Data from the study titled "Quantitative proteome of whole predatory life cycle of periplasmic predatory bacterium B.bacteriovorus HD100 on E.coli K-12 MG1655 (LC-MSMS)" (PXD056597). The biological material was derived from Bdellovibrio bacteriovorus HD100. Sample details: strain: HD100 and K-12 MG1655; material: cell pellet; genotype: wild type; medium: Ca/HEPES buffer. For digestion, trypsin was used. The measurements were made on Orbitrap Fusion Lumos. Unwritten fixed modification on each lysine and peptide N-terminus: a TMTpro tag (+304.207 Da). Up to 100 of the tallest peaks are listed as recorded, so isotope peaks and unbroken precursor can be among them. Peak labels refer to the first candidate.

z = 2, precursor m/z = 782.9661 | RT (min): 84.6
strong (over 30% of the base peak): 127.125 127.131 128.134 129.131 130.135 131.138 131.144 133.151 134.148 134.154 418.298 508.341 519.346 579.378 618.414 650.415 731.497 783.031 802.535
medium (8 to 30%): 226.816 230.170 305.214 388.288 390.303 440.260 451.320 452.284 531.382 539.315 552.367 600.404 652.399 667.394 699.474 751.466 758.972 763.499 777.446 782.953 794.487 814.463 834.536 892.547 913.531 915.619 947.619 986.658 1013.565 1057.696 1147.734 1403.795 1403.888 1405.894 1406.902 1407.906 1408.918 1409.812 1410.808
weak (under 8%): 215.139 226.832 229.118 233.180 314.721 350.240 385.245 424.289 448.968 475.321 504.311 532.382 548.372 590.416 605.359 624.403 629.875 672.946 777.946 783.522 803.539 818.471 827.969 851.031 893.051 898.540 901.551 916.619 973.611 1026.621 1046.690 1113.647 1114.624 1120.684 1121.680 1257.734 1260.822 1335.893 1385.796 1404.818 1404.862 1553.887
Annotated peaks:
m/z 451.320: y_1
m/z 552.367: y_2
m/z 667.394: y_3
m/z 814.463: y_4
m/z 913.531: y_5
m/z 1026.621: y_6
m/z 1113.647: y_7
m/z 452.284: b_1
m/z 539.315: b_2
m/z 652.399: b_3
m/z 751.466: b_4
m/z 898.540: b_5
m/z 1013.565: b_6
m/z 424.289: a_1
m/z 624.403: a_3
m/z 305.214: tag ion
m/z 127.125: tag reporter
m/z 127.131: tag reporter
m/z 128.134: tag reporter
m/z 129.131: tag reporter
m/z 130.135: tag reporter
m/z 131.138: tag reporter
m/z 131.144: tag reporter
m/z 133.151: tag reporter
m/z 134.148: tag reporter
m/z 134.154: tag reporter
Peptide: FSLVFDTK
Confidence: secure, 99%
Modified residues: only the fixed ones
Elemental formula: C62[13C]14H119N11[15N]4O19
Precursor error: +1.2 ppm
Intensity explained: 42%
From protein: Lipoprotein (Bd0415, Q6MQP5)
Residues: 282-289
Species: Bdellovibrio bacteriovorus
Observed mass: 1563.918 Da
Further peaks fit a co-eluting peptide: LTVIALAAGK, charge 2, m/z 783.02; its peaks: y_2 508.341, b_2 519.346, y_3 579.378, b_3 618.414, y_4 650.415, b_4 731.497, y_5 763.499, b_5 802.535, y_6 834.536, b_6 915.619, y_7 947.619, b_7 986.658, y_8 1046.690, b_8 1057.696, y_9 1147.734